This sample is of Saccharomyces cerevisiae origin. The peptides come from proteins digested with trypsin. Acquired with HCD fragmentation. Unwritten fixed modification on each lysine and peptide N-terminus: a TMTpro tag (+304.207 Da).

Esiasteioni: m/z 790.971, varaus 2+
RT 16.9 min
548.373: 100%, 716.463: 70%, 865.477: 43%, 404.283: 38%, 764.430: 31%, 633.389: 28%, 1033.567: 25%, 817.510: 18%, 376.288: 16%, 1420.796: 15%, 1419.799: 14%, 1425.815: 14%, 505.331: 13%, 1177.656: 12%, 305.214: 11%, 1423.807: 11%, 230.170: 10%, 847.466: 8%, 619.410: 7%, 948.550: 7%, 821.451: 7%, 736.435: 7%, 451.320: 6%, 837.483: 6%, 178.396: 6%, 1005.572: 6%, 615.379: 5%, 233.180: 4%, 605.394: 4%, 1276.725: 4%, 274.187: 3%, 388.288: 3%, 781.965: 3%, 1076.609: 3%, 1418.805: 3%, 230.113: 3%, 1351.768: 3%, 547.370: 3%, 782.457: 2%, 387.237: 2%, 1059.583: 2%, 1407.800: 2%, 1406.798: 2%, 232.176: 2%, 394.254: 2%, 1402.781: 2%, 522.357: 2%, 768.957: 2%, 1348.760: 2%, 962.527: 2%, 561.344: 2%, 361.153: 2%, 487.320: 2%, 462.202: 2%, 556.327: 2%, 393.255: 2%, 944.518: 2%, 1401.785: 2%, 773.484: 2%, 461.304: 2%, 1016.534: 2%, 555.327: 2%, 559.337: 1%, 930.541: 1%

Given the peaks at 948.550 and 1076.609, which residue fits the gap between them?
Gap of 128.059 observed, consistent with residue mass 128.059 for glutamine (Q).

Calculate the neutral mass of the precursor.
The m/z less the proton mass (1.00728), all multiplied by 2, is 1579.927 Da.

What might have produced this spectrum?
VTQMTPAPK 99%

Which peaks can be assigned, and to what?
548.373 [y2]; 716.463 [y4]; 865.477 [b5]; 404.283 [b1]; 764.430 [b4]; 633.389 [b3]; 1033.567 [b7]; 817.510 [y5]; 376.288 [a1]; 505.331 [b2]; 1177.656 [y8]; 305.214 [tag ion]; 847.466 [b5-H2O]; 619.410 [y3]; 948.550 [y6]; 736.435 [a4]; 451.320 [y1]; 837.483 [a5]; 1005.572 [a7]; 615.379 [b3-H2O]; 605.394 [a3]; 781.965 [p-H2O++]; 1076.609 [y7]; 230.113 [internal TQ]; 782.457 [p-NH3++]; 1059.583 [y7-NH3]; 962.527 [b6]; 361.153 [internal TQM]; 487.320 [b2-H2O]; 462.202 [internal TQMT]; 944.518 [b6-H2O]; 1016.534 [b7-NH3]; 930.541 [y6-H2O]